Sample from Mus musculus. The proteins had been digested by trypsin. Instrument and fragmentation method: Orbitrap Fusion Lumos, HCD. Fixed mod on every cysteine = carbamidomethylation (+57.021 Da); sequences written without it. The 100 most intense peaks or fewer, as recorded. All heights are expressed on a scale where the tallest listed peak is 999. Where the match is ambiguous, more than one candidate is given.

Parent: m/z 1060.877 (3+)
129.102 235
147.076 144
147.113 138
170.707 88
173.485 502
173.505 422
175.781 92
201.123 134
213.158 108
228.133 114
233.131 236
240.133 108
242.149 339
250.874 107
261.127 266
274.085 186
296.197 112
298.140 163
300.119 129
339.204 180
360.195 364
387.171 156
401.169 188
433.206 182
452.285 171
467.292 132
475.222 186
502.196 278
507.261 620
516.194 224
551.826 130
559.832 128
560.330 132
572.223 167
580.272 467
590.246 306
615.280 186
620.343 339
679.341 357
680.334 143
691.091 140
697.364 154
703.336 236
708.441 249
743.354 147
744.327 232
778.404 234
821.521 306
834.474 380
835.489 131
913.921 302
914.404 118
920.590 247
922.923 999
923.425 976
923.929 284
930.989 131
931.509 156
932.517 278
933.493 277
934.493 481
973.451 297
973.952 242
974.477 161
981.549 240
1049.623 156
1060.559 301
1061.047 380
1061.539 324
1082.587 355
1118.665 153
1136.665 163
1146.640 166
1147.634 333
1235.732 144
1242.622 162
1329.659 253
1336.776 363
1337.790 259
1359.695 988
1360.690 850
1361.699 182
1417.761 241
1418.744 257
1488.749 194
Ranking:
1) LQKPQIIVESVTPSDTDSCTFTLICTVK 99%
PTMs: only the fixed ones; Molecular formula: C138H230N34O47S2; Calculated mass: 3179.6094 Da; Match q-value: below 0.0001; Protein: T-lymphocyte surface antigen Ly-9 (Ly9, Q01965); Protein positions: 154-181; Neutral mass: 3179.609 Da; Stretches of unproven order: L1-Q2, K3-P4, Q5-I6, P13-D17, T22-L23, C25-V27
Fragment matches: y1-H2O (129.102), y1 (147.113), b2 (242.149), int. PSD (300.119), int. PQI (339.204), int. TPSD (401.169), b8-NH3++ (452.285), b4 (467.292), y4 (507.261), int. PSDTD (516.194), b10-H2O++ (559.832), b10-NH3++ (560.330), y5 (620.343), b6 (708.441), b7 (821.521), y7 (834.474), y16-H2O++ (913.921), y16-NH3++ (914.404), b8 (920.590), y16++ (922.923), y16++ isotope (923.425), y16++ 2nd isotope (923.929), y17++ (973.451), y17++ isotope (973.952), y8 (981.549), b9 (1049.623), y9 (1082.587), b10-H2O (1118.665), b10 (1136.665), b11 (1235.732), y10 (1242.622), y11 (1329.659), b12 (1336.776), b12 isotope (1337.790)
Probably co-isolated: GM(ox)SLNLEPDNVGVVVFGNDK [z=2] - y4 (433.206), y5 (580.272), y6 (679.341), y7 (778.404), y9 (934.493), y13 (1359.695)